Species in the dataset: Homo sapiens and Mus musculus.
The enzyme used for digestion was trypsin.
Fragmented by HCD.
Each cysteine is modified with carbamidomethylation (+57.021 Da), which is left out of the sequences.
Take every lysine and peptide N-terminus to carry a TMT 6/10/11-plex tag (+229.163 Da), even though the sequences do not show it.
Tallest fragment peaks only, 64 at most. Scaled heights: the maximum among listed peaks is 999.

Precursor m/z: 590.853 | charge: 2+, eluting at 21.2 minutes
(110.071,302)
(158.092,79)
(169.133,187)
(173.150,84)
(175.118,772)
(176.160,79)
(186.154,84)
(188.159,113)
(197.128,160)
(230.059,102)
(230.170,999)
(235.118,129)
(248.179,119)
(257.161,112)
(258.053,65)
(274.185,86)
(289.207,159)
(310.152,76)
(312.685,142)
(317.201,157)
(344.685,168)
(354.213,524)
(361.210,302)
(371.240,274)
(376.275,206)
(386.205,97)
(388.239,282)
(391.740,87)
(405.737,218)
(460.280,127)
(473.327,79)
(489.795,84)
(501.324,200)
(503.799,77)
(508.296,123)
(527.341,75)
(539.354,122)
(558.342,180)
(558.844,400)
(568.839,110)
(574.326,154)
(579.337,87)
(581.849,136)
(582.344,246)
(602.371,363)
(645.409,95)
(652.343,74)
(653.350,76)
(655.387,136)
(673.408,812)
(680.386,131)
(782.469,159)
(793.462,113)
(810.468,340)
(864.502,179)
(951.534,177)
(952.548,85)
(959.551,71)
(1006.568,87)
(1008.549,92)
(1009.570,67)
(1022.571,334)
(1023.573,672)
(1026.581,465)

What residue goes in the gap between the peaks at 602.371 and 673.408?
Taking the difference yields 71.037, in agreement with alanine (A), residue mass 71.037.

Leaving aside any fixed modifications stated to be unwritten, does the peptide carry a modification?
No, none to report.

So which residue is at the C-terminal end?
R, arginine.

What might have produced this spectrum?
SALTAHPVR
ID confidence: 99%
Could also be: -

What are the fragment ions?
110.071 = immonium H; 158.092 = y1-NH3; 169.133 = int(PV-CO); 175.118 = y1; 197.128 = int(PV); 230.170 = whole tag; 235.118 = int(HP); 257.161 = y2-NH3; 274.185 = y2; 289.207 = a1; 310.152 = int(TAH); 317.201 = b1; 354.213 = y3-NH3; 371.240 = y3; 388.239 = b2; 405.737 = b6²⁺; 473.327 = a3; 501.324 = b3; 503.799 = b8²⁺; 508.296 = y4; 579.337 = y5; 581.849 = prec-H2O²⁺; 582.344 = prec-NH3²⁺; 602.371 = b4; 645.409 = a5; 655.387 = b5-H2O; 673.408 = b5; 680.386 = y6; 782.469 = a6; 793.462 = y7; 810.468 = b6; 864.502 = y8